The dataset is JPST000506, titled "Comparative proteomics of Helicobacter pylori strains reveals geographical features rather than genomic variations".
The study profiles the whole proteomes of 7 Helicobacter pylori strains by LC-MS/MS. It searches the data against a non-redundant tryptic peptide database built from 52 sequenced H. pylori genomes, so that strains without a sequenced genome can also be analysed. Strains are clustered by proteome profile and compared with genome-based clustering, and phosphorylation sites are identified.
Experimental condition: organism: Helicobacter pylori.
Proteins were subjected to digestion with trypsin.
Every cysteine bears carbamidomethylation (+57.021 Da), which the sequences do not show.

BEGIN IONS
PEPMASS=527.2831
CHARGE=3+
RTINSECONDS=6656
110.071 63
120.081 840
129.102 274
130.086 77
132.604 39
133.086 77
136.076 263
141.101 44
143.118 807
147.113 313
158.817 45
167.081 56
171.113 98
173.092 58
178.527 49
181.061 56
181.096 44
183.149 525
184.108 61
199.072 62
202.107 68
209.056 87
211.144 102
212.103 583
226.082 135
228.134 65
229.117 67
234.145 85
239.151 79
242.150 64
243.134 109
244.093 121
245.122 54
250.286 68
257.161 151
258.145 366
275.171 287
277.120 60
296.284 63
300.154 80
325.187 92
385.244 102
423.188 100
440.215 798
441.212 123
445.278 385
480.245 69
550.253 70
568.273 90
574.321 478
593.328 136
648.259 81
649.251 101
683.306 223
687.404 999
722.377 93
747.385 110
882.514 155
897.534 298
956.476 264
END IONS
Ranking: {"ENPNLDPILEGIQK": "50%", "ENPNLDPILEGLQK": "50%"}
Peak identities (best match):
mz,ion
147.113,y1
275.171,y2
445.278,y4
574.321,y5
687.404,y6
897.534,y8
244.093,b2
568.273,b5
683.306,b6
129.102,y1-H2O
130.086,y1-NH3
257.161,y2-H2O
258.145,y2-NH3
226.082,b2-H2O
300.154,internal-LEG
325.187,internal-PNL
440.215,internal-PNLD